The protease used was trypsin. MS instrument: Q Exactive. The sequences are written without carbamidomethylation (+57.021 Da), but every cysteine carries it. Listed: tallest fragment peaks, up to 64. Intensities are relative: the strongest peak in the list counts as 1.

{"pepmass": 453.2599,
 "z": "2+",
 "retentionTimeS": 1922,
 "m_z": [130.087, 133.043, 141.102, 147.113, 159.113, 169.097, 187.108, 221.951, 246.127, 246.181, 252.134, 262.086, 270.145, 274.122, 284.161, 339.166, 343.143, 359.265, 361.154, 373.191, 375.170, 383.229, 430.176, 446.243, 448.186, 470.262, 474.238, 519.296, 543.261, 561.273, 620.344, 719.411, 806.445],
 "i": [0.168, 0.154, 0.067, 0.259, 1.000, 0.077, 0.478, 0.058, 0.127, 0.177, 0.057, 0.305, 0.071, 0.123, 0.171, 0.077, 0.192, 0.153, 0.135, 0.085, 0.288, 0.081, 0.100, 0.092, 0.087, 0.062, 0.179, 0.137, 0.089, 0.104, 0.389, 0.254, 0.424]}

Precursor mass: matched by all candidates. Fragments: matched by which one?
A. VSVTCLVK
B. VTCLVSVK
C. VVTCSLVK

A fits best. Matched b and y ions per candidate: 8 for A, 5 for B and 4 for C.

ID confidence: confident, 99%
Peak labels: a2 = 159.113; b2 = 187.108; y7 = 806.445; y5 = 620.344; int(TC) = 262.086; int(TCL) = 375.170; y1 = 147.113; y6 = 719.411; int(VTC-H2O) = 343.143; int(VTCL) = 474.238; y2 = 246.181; y1-NH3 = 130.087; immonium C(cam) = 133.043; y3 = 359.265; y4 = 519.296; int(VTC) = 361.154; int(CL-CO) = 246.127; int(CL) = 274.122; int(SVTC) = 448.186; int(CLV) = 373.191; b2-H2O = 169.097